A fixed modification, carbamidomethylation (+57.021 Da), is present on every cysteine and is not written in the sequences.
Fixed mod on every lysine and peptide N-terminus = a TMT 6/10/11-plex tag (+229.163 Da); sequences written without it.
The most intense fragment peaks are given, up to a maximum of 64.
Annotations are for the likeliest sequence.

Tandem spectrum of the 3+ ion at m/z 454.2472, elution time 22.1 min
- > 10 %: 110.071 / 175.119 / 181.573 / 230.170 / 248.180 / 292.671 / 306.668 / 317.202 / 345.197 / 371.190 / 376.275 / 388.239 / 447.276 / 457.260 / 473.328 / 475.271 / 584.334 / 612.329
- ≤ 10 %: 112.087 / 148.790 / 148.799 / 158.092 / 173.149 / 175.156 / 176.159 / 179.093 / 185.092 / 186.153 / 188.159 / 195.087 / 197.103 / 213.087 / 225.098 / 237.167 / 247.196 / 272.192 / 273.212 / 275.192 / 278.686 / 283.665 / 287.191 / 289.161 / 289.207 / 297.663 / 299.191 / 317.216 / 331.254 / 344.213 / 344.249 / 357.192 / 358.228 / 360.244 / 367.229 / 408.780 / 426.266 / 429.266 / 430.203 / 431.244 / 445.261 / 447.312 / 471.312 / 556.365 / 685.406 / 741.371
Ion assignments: 110.071 -> imm(H); 197.103 -> SH-CO internal; 225.098 -> SH internal; 230.170 -> cleaved tag; 237.167 -> y2 2+; 287.191 -> b1; 297.663 -> b4-H2O 2+; 306.668 -> b4 2+; 360.244 -> a2; 371.190 -> b5 2+; 376.275 -> y1; 388.239 -> b2; 447.276 -> a3; 457.260 -> b3-H2O; 473.328 -> y2; 475.271 -> b3; 556.365 -> y3-CH4SO; 584.334 -> a4; 612.329 -> b4; 685.406 -> y4-CH4SO; 741.371 -> b5
Possible sequences:
1) GTSHEM(ox)PK	99%
PTMs: oxidation on M6
Chemical formula: C52[13C]8H99N13[15N]2O18S
Theoretical neutral mass: 1359.7222 Da
Error: -1.8 ppm
Backbone bonds with an ion: 7 of 7
Residues whose order the peaks leave open: none

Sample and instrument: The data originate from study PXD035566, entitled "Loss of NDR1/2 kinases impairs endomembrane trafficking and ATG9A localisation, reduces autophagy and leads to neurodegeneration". Organism of origin: Mus musculus. Conditions of this sample: strain: C57BL/6J background; material: hippocampus; time: postnatal day 20; extract: total proteome (phospho-enrichment flow-through), high-pH reversed-phase fraction; tmt mix: 5 control and 5 Ndr1/2 double knockout hippocampi; fraction: high-pH fraction 4. The proteins had been digested by trypsin. Mass spectrometer: Orbitrap Eclipse. Fragmentation method: HCD.